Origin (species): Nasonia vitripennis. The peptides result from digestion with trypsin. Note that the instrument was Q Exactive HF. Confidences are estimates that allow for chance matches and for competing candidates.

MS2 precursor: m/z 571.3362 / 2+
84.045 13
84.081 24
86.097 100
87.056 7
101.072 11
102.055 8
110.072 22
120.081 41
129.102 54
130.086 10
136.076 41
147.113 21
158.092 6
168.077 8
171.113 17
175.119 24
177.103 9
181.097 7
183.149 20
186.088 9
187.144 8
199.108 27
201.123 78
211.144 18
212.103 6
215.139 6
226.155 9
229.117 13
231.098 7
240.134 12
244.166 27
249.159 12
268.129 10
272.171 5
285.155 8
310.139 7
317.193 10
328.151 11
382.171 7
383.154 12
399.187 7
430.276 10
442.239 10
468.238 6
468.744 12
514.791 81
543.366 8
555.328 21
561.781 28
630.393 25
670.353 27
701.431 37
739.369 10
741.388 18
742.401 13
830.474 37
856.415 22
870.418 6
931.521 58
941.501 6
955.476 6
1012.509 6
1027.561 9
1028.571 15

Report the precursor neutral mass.
1140.658 Da, which is the difference m/z − 1.00728 multiplied by 2.

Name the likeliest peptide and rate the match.
IPTEASLIAAR (prob. 90%)

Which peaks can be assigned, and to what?
immonium E-H2O (84.045) | immonium L/I (86.097) | immonium E (102.055) | y1-NH3 (158.092) | y1 (175.119) | a2 (183.149) | b2 (211.144) | int. PTE-H2O (310.139) | y3 (317.193) | int. PTE (328.151) | int. PTEA (399.187) | y4 (430.276) | y10++ (514.791) | y5 (543.366) | y6 (630.393) | y7 (701.431) | y8 (830.474) | y9 (931.521) | y10 (1028.571)

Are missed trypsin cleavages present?
It has none.